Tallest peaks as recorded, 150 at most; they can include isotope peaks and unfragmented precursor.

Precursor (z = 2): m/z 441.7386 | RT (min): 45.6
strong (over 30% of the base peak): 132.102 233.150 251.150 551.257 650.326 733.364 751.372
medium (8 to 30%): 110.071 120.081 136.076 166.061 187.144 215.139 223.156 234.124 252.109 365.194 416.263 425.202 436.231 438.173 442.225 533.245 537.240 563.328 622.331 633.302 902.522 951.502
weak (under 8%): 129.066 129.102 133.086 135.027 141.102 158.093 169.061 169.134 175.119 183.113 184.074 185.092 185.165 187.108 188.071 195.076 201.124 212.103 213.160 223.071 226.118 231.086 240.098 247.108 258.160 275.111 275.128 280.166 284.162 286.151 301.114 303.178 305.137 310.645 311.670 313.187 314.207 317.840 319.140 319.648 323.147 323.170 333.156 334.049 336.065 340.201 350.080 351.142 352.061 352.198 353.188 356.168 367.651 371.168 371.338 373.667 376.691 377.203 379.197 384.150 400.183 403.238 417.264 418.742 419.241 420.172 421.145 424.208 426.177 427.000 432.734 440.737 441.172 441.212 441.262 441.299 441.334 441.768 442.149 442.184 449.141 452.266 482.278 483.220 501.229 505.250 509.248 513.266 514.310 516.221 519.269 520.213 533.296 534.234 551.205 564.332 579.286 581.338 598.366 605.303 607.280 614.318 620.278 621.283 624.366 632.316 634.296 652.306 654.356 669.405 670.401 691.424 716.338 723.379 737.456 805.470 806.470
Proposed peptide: IHNADVTL 99%
PTMs: none
Elemental formula: C38H63N11O13
Precursor mass error: +2.2 ppm
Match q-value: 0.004
Neutral mass: 881.463 Da
Fragment ions:
  110.071 immonium H
  132.102 y1
  183.113 internal VT-H2O
  201.124 internal VT
  215.139 y2-H2O
  223.156 a2
  233.150 y2
  251.150 b2
  252.109 internal HN
  301.114 internal NAD
  314.207 y3-H2O
  323.147 internal HNA
  365.194 b3
  400.183 internal NADV
  432.734 parent-H2O(2+)
  436.231 b4
  438.173 internal HNAD
  533.245 b5-H2O
  534.234 b5-NH3
  551.257 b5
  614.318 y6-H2O
  622.331 a6
  633.302 b6-NH3
  650.326 b6
  723.379 a7
  733.364 b7-H2O
  751.372 b7

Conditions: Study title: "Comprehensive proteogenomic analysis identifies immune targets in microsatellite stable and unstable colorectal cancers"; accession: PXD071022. Material from Homo sapiens was analysed. Sample details: material: primary tumor tissue (colon); clinical group: colorectal adenocarcinoma; extract: HLA class I peptides (W6/32 immunoprecipitation). The experiment did not involve protease digestion of the sample. Acquisition was done on Orbitrap Ascend.